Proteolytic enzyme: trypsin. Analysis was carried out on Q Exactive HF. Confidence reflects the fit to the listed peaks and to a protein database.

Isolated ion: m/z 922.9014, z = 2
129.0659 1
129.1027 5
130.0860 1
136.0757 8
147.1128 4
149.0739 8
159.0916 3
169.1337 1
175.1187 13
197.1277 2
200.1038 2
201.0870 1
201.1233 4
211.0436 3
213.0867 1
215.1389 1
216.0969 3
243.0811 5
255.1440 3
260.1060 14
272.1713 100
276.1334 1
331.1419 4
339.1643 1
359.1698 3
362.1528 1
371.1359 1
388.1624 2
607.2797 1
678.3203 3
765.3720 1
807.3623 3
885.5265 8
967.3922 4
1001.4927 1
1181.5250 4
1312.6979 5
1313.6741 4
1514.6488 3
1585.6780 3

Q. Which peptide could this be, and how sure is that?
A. MQAGFETLC[+57.0215]EAGYDPR
P(correct): 99%

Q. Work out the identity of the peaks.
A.
129.0659,int AG
136.0757,Imm-Y
175.1187,y1
197.1277,int TL-18
200.1038,int QA
201.0870,int EA
213.0867,int DP
215.1389,int TL
243.0811,b2-17
255.1440,y2-17
260.1060,b2
272.1713,y2
276.1334,int AGF
331.1419,b3
371.1359,b4-17
388.1624,b4
607.2797,y5
678.3203,y6
807.3623,y7
967.3922,y8
1181.5250,y10
1514.6488,y13

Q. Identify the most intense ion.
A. That's y2 at m/z 272.1713, in other words the last 2 residues (PR), charge 1+.